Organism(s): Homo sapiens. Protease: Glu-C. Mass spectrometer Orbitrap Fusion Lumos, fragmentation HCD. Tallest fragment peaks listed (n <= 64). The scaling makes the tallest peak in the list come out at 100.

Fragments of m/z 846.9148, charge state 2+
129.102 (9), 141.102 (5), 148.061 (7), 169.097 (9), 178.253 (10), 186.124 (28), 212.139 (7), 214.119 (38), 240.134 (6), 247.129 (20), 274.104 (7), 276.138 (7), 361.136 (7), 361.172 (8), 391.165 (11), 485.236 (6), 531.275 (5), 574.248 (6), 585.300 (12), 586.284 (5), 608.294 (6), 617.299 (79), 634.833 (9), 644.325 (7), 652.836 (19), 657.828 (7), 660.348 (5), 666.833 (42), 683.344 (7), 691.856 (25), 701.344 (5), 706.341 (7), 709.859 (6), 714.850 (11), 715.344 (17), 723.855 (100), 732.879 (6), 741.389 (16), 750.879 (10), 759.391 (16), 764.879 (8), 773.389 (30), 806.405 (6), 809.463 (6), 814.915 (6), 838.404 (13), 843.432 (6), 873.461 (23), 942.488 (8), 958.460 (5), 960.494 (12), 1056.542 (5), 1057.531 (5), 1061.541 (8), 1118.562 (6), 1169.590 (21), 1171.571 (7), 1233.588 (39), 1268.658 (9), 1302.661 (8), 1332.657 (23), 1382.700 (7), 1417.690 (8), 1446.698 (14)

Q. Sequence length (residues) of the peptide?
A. 15 residues.

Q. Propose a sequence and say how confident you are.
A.
1. M[Oxidation]KDLRNVSTGDVNVE | 95%

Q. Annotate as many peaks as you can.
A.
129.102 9 unknown
141.102 5 unknown
148.061 7 y1+
169.097 9 unknown
178.253 10 unknown
186.124 28 NV-CO internal
212.139 7 b2-CH4SO+
214.119 38 NV internal
240.134 6 unknown
247.129 20 y2+
274.104 7 TGD internal
276.138 7 b2+
361.136 7 STGD internal
361.172 8 y3+
391.165 11 b3+
485.236 6 unknown
531.275 5 b9++
574.248 6 unknown
585.300 12 unknown
586.284 5 y11-H2O++
608.294 6 b11-H2O++
617.299 79 b11++
634.833 9 unknown
644.325 7 unknown
652.836 19 unknown
657.828 7 b12-H2O++
660.348 5 b5+
666.833 42 b12++
683.344 7 unknown
691.856 25 unknown
701.344 5 unknown
706.341 7 unknown
709.859 6 unknown
714.850 11 b13-H2O++
715.344 17 b13-NH3++
723.855 100 b13++
732.879 6 unknown
741.389 16 unknown
750.879 10 unknown
759.391 16 unknown
764.879 8 b14-NH3++
773.389 30 b14++
806.405 6 unknown
809.463 6 b7-CH4SO+
814.915 6 precursor-CH4SO++
838.404 13 precursor-NH3++
843.432 6 unknown
873.461 23 b7+
942.488 8 b8-H2O+
958.460 5 unknown
960.494 12 b8+
1056.542 5 unknown
1057.531 5 unknown
1061.541 8 b9+
1118.562 6 b10+
1169.590 21 b11-CH4SO+
1171.571 7 y11-H2O+
1233.588 39 b11+
1268.658 9 b12-CH4SO+
1302.661 8 y12+
1332.657 23 b12+
1382.700 7 b13-CH4SO+
1417.690 8 y13+
1446.698 14 b13+

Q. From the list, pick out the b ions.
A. b2, b3, b5, b7, b8, b9, b10, b11, b12, b13 and b14.